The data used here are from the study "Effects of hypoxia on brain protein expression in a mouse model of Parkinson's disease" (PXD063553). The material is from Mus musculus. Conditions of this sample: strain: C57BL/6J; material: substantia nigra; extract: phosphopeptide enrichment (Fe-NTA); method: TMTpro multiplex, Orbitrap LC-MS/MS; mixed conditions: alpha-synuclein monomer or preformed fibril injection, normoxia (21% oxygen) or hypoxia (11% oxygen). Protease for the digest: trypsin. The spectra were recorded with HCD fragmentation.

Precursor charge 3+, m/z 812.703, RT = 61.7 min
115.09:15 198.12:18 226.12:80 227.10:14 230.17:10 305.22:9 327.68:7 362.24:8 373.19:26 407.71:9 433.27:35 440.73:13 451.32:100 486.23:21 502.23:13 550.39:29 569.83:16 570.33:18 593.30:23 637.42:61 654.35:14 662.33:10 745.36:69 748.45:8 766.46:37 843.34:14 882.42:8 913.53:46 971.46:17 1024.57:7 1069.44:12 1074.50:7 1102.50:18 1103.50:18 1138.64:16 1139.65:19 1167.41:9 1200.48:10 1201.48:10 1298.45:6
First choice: (tmtpro)-GAC(cam)S(ph)T(ph)PEMPQFESVK(tmtpro)
Probability correct: 0.99
Other candidates: none found
Elemental formula: C86[13C]14H162N20[15N]4O37P2S2; Matched intensity: 74%; Cleavages seen: 10 of 14; Residues whose order the peaks leave open: S4-E7, P9-Q10
Fragment annotation:
ion	m/z
y1	451.32
internal PQ	226.12
y3	637.42
y5	913.53
y4	766.46
b2	433.27
y2	550.39
internal PQF	373.19
b3	593.30
y7 13C	1139.65
y7++ 13C	570.33
internal PQ-CO	198.12
y7++	569.83
y7	1138.64
internal PE	227.10
b5-H3PO4	843.34
internal PQFE	502.23
b7-H3PO4	1069.44
b4-H3PO4	662.33
b8-H3PO4 13C	1201.48
b8-H3PO4	1200.48
b7	1167.41
cleaved tag	305.22
b1	362.24
y4-H2O	748.45
y6-NH3	1024.57
b8	1298.45